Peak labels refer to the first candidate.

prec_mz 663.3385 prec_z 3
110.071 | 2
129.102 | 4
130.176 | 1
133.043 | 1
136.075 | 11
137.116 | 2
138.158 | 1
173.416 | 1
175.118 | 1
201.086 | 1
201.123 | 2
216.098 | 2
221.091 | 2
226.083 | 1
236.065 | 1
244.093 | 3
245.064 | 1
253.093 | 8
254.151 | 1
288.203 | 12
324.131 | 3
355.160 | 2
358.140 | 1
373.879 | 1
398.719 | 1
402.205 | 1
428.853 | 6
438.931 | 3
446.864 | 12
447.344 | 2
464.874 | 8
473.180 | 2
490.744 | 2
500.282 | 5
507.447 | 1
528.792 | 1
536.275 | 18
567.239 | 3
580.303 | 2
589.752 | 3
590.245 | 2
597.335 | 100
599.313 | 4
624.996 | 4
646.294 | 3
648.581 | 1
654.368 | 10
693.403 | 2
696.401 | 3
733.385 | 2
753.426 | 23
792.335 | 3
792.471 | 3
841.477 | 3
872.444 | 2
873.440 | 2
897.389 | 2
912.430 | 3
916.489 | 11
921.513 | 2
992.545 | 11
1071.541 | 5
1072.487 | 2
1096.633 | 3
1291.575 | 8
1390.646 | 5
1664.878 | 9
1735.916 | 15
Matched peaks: {"693.403": "y6", "792.471": "y7", "921.513": "y8", "992.545": "y9", "1664.878": "y15", "1735.916": "y16", "624.996": "y17+++", "253.093": "b2", "324.131": "b3", "897.389": "b8", "110.071": "imm. H"}
Top hit: DHASIQMNVAEVDK[+8.0142]VTGR[+10.0083] - probable, 85%
Formula: C69[13C]12H136N20[15N]6O29S | Intensity explained: 16% | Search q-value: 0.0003 | Source protein: Small ribosomal subunit protein eS21 (RPS21, P63220) | Taxon: Homo sapiens | Precursor neutral mass: 1986.994 Da | Order taken from the database: S4-N8, D13-R18

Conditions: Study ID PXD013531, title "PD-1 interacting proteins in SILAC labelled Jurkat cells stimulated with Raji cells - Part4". This one is from Homo sapiens. Jurkat-PD-1-OST cells mixed with SILAC heavy (Lys8/Arg10) Raji cells plus SEE, lysed in n-dodecyl-β-maltoside, Strep-Tactin affinity purification, trypsin digestion; Orbitrap Fusion Lumos HCD data-dependent acquisition. Sample conditions: strain: Jurkat T cells with heavy-labelled Raji B cells; material: PD-1-OST affinity-purified complexes from cell lysate; extract: Strep-Tactin affinity purification. Cleaved with trypsin. The mass spectrometer was Orbitrap Fusion Lumos. Fragment m/z values are singly charged equivalents where a charge could be assigned, and as recorded otherwise.